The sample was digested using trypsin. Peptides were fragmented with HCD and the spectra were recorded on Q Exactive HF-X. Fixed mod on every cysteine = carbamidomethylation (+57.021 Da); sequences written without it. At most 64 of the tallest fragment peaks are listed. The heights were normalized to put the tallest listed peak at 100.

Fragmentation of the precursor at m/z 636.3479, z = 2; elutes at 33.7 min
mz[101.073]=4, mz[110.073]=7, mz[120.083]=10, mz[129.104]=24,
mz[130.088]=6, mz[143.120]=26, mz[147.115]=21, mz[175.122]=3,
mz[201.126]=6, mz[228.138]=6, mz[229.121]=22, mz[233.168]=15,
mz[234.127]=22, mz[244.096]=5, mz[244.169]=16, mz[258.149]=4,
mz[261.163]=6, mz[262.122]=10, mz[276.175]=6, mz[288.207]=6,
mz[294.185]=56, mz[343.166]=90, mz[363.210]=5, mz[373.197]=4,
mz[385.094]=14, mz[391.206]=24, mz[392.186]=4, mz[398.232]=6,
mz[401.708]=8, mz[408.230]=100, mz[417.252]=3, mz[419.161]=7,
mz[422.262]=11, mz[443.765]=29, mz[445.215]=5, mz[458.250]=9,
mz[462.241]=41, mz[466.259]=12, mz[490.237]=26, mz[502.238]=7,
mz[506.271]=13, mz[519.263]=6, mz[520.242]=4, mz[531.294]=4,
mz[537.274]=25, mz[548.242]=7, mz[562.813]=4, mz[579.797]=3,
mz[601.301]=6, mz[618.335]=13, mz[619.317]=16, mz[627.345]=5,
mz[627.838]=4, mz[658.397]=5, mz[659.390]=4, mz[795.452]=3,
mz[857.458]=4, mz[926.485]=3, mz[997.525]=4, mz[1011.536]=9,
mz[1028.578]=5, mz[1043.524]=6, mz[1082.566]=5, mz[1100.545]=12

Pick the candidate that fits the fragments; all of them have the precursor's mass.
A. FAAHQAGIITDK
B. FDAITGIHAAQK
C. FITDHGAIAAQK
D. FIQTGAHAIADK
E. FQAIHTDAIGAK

Candidate C, FITDHGAIAAQK.

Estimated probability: 99%
Ion assignments:
imm(Q)	101.07
imm(H)	110.07
imm(F)	120.08
y_1-H2O	129.10
y_1-NH3	130.09
y_1	147.12
a_2	233.17
y_2-NH3	258.15
b_2	261.16
y_8 2+	398.23
y_4	417.25
y_10 2+	506.27
y_11 2+	562.81
precursor-H2O 2+	627.35
precursor-NH3 2+	627.84
y_7	658.40
y_8	795.45
b_9	926.49
b_10	997.53
y_10	1011.54